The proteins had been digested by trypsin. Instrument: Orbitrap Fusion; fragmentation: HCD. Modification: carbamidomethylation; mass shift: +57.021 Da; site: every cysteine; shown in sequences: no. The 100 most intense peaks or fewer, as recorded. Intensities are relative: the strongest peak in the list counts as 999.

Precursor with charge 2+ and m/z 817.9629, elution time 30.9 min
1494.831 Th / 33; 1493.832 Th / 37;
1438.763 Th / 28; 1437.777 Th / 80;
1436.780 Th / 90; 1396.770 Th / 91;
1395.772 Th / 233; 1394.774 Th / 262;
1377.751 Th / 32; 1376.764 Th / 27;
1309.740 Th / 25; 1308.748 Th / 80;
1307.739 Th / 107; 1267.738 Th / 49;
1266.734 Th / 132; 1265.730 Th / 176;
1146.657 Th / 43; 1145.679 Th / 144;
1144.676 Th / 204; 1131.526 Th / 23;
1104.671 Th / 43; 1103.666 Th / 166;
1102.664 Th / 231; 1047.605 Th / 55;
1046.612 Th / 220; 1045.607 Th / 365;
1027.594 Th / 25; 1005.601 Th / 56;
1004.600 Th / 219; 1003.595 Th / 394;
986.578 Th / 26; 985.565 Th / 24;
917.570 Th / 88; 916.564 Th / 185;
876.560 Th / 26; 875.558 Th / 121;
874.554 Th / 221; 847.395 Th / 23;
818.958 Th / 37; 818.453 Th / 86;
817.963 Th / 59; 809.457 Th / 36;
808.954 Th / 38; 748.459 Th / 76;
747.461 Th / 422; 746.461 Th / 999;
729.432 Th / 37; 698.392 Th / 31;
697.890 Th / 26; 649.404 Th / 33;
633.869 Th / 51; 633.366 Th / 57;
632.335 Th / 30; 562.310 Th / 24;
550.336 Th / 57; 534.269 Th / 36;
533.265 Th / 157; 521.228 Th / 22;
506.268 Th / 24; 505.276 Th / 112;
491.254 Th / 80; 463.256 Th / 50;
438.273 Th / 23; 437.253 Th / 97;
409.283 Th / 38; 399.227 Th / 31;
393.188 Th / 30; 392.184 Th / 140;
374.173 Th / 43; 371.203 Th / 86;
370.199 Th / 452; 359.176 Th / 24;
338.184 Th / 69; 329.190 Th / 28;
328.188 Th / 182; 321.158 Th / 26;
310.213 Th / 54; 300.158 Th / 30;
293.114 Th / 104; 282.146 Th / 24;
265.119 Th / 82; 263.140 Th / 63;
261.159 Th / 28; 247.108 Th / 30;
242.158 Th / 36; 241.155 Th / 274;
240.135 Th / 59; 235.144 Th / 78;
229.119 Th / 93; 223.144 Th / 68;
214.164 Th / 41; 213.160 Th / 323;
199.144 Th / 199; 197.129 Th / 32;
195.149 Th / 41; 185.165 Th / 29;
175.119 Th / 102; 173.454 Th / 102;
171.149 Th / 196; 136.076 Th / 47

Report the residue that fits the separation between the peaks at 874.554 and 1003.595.
Spacing 129.041 -> glutamate (E), residue mass 129.043.

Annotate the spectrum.
175.12 → y1
338.18 → y2
437.25 → y3
550.34 → y4
649.40 → y5
746.46 → y6
874.55 → y7
1003.60 → y8
1102.66 → y9
1265.73 → y10
633.37 → y10^2
1394.77 → y11
697.89 → y11^2
1493.83 → y12
241.16 → b2
370.20 → b3
533.27 → b4
632.34 → b5
321.16 → y2-17
729.43 → y6-17
986.58 → y8-17
1376.76 → y11-18
1377.75 → y11-17
223.14 → b2-18
213.16 → a2
808.95 → parent-18^2
817.96 → parent^2
197.13 → internal PV
229.12 → internal VE
235.14 → internal YV-28
263.14 → internal YV
265.12 → internal EY-28
293.11 → internal EY
310.21 → internal PVI
374.17 → internal VEY-18
392.18 → internal VEY
409.28 → internal PVIV
491.25 → internal VEYV
521.23 → internal EYVE
136.08 → Imm-Y
214.16 → a2 M+1
242.16 → b2 M+1
371.20 → b3 M+1
393.19 → internal VEY M+1
534.27 → b4 M+1
633.87 → y10^2 M+1
698.39 → y11^2 M+1
747.46 → y6 M+1
748.46 → y6 M+2
809.46 → parent-18^2 M+1
875.56 → y7 M+1
876.56 → y7 M+2
1004.60 → y8 M+1
1005.60 → y8 M+2
1103.67 → y9 M+1
1104.67 → y9 M+2
1266.73 → y10 M+1
1267.74 → y10 M+2
1395.77 → y11 M+1
1396.77 → y11 M+2
1494.83 → y12 M+1

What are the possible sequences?
(ac)-VVEYVEKPVIVYR
How sure: fairly high, 85%

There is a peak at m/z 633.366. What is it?
Peak at m/z 633.366, assigned y10^2: the last 10 residues (YVEKPVIVYR), charge 2+.